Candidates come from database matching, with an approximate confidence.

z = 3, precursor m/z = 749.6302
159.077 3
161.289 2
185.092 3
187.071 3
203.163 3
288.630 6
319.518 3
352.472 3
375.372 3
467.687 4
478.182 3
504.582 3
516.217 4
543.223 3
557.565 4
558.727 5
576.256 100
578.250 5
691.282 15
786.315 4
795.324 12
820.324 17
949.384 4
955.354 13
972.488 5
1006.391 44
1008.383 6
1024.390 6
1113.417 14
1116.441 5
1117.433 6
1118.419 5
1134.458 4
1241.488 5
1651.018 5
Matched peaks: {"576.256": "y5", "288.630": "y5(2+)", "691.282": "y6 +D", "820.324": "y7 +E", "949.384": "y8 +E", "1006.391": "y9 +G", "1134.458": "y10 +Q", "185.092": "b2 +SP", "795.324": "b8", "955.354": "b9 +C(cam)", "478.182": "b9(2+)", "1113.417": "b11 +SA", "1241.488": "b12 +Q", "1008.383": "b19(2+)", "1116.441": "y10-H2O", "1117.433": "y10-NH3", "558.727": "y10-H2O(2+)", "1024.390": "b10-H2O", "159.077": "int GT", "187.071": "int GE"}
Proposed sequence: SPEAHDGTC(cam)SAQGEEDPSC(cam)GR
Confidence: 99%
Elemental formula: C85H131N29O39S2
Matched intensity: 84%
Bonds covered: 10 of 20
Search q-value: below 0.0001
Source protein: Thioredoxin domain-containing protein 15 (Txndc15, Q6P6J9)
Residues: 92-112

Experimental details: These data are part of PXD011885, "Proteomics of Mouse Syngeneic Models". The sample originates from Mus musculus. Proteolysis: trypsin. The peptide ions were fragmented by HCD; the mass spectrometer was Q Exactive.